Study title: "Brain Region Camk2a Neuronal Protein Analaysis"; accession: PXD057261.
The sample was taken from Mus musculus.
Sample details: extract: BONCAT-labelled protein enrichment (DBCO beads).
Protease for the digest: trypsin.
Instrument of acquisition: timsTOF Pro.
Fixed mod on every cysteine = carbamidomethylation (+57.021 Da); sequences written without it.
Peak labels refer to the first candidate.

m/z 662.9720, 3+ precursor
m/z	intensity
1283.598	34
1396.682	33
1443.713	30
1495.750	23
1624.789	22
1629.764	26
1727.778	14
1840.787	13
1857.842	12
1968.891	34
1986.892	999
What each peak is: y12 = 1283.598, y13 = 1396.682, y14 = 1495.750, y15 = 1624.789
Best hit: AGSM[+15.9949]EVLSETSSSRPGGYR (tentative, 60%)